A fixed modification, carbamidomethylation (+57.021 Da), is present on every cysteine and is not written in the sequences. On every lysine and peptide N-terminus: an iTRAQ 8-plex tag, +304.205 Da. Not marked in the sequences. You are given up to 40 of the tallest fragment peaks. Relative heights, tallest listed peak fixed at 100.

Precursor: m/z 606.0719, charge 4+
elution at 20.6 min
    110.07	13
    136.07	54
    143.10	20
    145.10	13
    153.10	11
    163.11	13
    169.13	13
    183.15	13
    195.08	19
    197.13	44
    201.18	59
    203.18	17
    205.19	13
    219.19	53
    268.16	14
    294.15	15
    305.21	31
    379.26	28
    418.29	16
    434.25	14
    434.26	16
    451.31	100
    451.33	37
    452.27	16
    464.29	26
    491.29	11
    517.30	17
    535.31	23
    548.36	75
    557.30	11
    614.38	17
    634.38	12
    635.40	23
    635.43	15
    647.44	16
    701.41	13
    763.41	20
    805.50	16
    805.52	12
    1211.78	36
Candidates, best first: {"ETVESIDEQNLSASYK": "strong"}
Mods: only the fixed ones; Error: +2.2 ppm; Bond coverage: 7 of 15; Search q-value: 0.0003; Precursor neutral mass: 2420.258 Da; Stretches of unproven order: S5-A13
Peak labels:
    110.07	13 none
    136.07	54 none
    143.10	20 none
    145.10	13 none
    153.10	11 none
    163.11	13 none
    169.13	13 none
    183.15	13 none
    195.08	19 none
    197.13	44 none
    201.18	59 none
    203.18	17 none
    205.19	13 none
    219.19	53 none
    268.16	14 none
    294.15	15 none
    305.21	31 cleaved tag
    379.26	28 none
    418.29	16 none
    434.25	14 b(1)
    434.26	16 none
    451.31	100 y(1)
    451.33	37 none
    452.27	16 none
    464.29	26 none
    491.29	11 none
    517.30	17 b(2)-H2O
    535.31	23 b(2)
    548.36	75 none
    557.30	11 none
    614.38	17 y(2)
    634.38	12 b(3)
    635.40	23 none
    635.43	15 none
    647.44	16 none
    701.41	13 y(3)
    763.41	20 b(4)
    805.50	16 none
    805.52	12 none
    1211.78	36 none

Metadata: Taxon: Arachis hypogaea. The sample: run type: fraction series; material: shell; extract: high-pH reversed-phase peptide fraction; itraq channels: mixed treatment conditions. Protease used: trypsin. Instrument | TripleTOF 5600.